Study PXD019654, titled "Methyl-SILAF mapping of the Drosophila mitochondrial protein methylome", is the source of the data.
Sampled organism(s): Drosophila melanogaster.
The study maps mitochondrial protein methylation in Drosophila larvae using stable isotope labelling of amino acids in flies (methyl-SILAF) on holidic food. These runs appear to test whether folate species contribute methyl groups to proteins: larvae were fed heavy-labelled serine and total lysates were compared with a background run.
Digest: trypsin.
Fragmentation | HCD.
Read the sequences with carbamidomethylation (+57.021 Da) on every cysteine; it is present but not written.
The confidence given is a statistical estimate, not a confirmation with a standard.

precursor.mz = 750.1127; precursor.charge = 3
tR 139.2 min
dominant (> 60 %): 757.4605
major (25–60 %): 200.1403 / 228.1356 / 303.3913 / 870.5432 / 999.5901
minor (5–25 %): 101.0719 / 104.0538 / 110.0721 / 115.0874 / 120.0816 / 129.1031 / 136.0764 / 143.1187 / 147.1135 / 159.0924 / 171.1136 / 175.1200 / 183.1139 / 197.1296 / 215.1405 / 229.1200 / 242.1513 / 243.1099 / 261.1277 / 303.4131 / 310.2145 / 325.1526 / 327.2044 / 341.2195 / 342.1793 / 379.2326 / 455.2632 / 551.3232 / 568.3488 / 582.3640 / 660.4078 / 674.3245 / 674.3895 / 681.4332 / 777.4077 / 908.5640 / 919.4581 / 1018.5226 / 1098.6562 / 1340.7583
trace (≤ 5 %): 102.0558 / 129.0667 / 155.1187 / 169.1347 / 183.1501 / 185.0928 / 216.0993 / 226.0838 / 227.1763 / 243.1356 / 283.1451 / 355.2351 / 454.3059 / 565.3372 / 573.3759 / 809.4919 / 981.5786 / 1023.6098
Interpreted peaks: 757.46 is y(7)+, 999.59 is y(9)+, 228.14 is b(2)+, 200.14 is a(2)+, 870.54 is y(8)+, 327.20 is b(3)+, 568.35 is b(5)+, 1098.66 is y(10)+, 175.12 is y(1)+, 101.07 is Imm-Q, 660.41 is y(6)+, 681.43 is b(6)+, 243.11 is internal NQ, 1340.76 is y(12)+, 242.15 is internal QL, 197.13 is internal TI-H2O, 342.18 is internal QVN, 215.14 is internal TI, 908.56 is b(8)+, 455.26 is b(4)+, 379.23 is y(7)++, 341.22 is internal LVQ, 229.12 is internal VE, 551.32 is b(5)-NH3+, 102.06 is Imm-E, 355.24 is internal QLL, 573.38 is y(5)+, 809.49 is b(7)+, 243.14 is internal EI, 185.09 is internal PS, 454.31 is internal LVQL, 227.18 is internal LL, 981.58 is y(9)-H2O+
Top candidate: NLVQLLQVNQVEIPSTIALR 99%
PTMs: none
Molecular formula: C100H174N28O30
Calculated monoisotopic mass: 2247.2951 Da
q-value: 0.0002
Neutral mass: 2247.316 Da
Order not fixed by the main ion series: N1-L2, N9-Q10, T16-L19